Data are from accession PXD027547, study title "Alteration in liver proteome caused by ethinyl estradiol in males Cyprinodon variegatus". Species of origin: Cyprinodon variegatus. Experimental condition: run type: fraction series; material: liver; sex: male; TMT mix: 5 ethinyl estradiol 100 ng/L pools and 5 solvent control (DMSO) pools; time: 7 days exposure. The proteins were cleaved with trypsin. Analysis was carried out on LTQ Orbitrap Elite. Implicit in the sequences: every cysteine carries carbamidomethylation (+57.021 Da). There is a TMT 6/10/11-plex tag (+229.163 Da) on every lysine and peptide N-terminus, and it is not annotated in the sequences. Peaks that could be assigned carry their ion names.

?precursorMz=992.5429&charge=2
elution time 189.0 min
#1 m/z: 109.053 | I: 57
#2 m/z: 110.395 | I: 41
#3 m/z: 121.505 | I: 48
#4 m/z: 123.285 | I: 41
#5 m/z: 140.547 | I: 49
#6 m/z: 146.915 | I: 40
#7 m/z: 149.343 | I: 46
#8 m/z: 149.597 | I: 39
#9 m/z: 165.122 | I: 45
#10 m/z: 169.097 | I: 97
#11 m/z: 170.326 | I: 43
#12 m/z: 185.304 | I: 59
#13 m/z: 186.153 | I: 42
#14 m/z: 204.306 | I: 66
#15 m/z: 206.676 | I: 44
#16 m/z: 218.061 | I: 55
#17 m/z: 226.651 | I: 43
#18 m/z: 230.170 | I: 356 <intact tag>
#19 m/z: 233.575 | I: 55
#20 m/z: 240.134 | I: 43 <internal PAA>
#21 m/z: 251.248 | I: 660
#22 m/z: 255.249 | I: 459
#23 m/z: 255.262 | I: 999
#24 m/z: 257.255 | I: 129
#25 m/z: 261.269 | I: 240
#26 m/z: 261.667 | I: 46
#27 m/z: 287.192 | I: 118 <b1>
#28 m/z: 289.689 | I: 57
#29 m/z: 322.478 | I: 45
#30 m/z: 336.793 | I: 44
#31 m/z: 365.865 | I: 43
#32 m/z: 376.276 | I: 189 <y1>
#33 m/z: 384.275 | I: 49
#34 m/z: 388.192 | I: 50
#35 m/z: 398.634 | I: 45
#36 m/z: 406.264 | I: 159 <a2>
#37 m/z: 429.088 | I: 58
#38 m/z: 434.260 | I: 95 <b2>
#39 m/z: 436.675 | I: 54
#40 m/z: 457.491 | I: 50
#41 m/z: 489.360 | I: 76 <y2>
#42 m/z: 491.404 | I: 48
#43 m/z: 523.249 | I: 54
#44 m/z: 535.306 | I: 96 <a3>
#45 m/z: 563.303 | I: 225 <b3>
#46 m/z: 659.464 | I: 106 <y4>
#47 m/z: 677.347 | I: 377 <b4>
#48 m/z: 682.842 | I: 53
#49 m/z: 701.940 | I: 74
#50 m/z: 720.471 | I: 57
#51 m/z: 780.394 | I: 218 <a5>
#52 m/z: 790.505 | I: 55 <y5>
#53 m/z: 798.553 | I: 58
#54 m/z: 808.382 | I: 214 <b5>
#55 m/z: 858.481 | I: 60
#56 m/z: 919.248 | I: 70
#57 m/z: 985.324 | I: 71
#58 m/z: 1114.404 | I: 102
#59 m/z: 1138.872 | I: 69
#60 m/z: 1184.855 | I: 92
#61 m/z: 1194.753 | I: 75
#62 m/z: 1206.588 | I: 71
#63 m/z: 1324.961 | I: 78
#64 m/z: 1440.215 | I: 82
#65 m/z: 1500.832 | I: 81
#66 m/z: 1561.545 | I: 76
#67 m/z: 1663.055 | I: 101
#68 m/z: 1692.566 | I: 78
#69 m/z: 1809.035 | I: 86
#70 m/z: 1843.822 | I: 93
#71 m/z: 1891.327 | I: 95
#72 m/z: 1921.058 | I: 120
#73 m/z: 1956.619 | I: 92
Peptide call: GFENMPAAFMGLLK (99%)
Calculated monoisotopic mass: 1983.0728 Da
Error: -0.8 ppm
Protein match: Prostaglandin reductase 1 (A0A3Q2D1W3)
Protein positions: 305-318
Neutral mass: 1983.071 Da
Order not fixed by the main ion series: P6-F9, G11-L12